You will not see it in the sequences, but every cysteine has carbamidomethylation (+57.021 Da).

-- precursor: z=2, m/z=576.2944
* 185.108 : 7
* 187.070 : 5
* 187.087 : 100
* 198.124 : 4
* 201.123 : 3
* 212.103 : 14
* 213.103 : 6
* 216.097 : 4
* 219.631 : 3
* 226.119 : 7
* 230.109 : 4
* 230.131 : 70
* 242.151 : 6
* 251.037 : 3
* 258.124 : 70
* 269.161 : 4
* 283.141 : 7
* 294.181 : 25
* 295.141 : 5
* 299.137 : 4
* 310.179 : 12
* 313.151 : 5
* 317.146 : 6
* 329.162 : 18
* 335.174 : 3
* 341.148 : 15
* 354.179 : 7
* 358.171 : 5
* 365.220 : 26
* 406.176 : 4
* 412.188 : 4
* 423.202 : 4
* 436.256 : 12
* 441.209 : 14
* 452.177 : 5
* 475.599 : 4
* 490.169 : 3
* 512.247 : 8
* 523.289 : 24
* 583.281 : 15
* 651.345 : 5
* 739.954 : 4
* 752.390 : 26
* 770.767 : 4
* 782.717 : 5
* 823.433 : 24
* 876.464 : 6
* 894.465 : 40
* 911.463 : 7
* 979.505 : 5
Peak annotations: 294.181 (y2 +FK), 365.220 (y3 +A), 436.256 (y4 +A), 523.289 (y5 +S), 651.345 (y6 +Q), 752.390 (y7 +T), 823.433 (y8 +A), 894.465 (y9 +A), 258.124 (b2 +AW), 329.162 (b3 +A), 876.464 (y9-H2O), 230.131 (a2), 216.097 (QS internal), 299.137 (TQS-H2O internal), 317.146 (TQS internal), 358.171 (QSAA internal)
Top hit: AWAATQSAAFK (99%)
Monoisotopic mass: 1150.5771 Da
Mass error: -2.5 ppm
Matched intensity: 54%
Bond coverage: 8 of 10
Precursor neutral mass: 1150.574 Da
Stretches of unproven order: A1-W2, F10-K11

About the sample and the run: Recorded for this sample: organism: Escherichia coli prey with Bdellovibrio bacteriovorus predator; strain: B. bacteriovorus HD100 Δbd0875 on E. coli S17-1; material: empty bdelloplasts enriched by Percoll gradient; genotype: predator deletion of bd0875 (MIDAS adhesin). The protease used was trypsin. Instrument: Q Exactive; fragmentation: HCD.